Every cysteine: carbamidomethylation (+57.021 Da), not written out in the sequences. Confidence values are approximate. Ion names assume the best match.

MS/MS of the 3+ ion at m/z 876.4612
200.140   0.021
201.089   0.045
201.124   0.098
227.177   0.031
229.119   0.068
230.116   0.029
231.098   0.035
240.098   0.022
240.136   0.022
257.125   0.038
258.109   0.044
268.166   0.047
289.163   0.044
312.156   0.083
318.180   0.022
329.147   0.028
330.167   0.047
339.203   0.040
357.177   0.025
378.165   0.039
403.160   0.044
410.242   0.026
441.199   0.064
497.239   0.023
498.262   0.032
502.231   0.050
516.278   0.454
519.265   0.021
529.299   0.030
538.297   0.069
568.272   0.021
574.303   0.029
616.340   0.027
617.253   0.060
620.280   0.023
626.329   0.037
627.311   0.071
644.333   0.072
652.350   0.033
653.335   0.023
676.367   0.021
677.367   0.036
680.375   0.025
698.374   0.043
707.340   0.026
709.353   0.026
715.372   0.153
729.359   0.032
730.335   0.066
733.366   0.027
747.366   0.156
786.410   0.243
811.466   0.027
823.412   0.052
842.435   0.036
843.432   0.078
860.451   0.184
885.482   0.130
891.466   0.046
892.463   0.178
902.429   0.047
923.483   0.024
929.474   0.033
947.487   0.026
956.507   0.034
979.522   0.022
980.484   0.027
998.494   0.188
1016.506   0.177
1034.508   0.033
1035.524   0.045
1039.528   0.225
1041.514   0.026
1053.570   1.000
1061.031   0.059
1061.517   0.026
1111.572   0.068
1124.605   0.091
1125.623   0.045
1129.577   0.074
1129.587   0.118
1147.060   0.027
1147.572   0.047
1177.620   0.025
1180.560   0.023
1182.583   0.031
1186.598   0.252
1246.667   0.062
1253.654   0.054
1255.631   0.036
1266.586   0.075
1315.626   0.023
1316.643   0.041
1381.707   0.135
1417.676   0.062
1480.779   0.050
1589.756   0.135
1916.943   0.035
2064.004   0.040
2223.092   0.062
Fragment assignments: 201.089 internal AE, 201.124 internal IS, 227.177 internal LI, 229.119 internal DL, 240.098 b2-NH3, 240.136 internal APA, 257.125 b2, 258.109 internal GAE, 268.166 internal PAV, 318.180 y4, 329.147 internal GAEA, 339.203 internal APAV, 357.177 internal VGAE, 378.165 internal YVD, 403.160 b3-NH3, 410.242 internal PAVAA, 498.262 y6-H2O, 502.231 b4-NH3, 516.278 y6, 538.297 internal PAVAAQ, 617.253 b5-NH3, 626.329 y7-H2O, 627.311 y7-NH3, 644.333 y7, 715.372 y8, 729.359 b6-H2O, 730.335 b6-NH3, 747.366 b6, 786.410 y9, 842.435 b7-H2O, 843.432 b7-NH3, 860.451 b7, 885.482 y10, 929.474 b8-H2O, 947.487 b8, 956.507 y11, 1016.506 b9-H2O, 1034.508 b9, 1053.570 y12, 1124.605 y13, 1129.587 b10-H2O, 1177.620 y25-NH3++, 1246.667 b11, 1253.654 y14, 1381.707 y16, 1480.779 y17
Candidates:
* QQYVDLISSLVGAEAPAVAAQPTGGGK | 99%
PTMs: none | Share of listed intensity explained: 61% | Bond coverage: 17 of 26 | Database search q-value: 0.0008 | Protein match: Enoyl-CoA delta isomerase 2 (eci2, A0A8M1N0S4) | Organism: Danio rerio

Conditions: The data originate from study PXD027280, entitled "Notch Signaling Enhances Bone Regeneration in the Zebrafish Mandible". Source organism: Danio rerio. Experimental condition: material: regenerating mandible tissue. The digestion used trypsin. The measurements were made on Q Exactive HF. Fragment m/z values are singly charged equivalents where a charge could be assigned, and as recorded otherwise.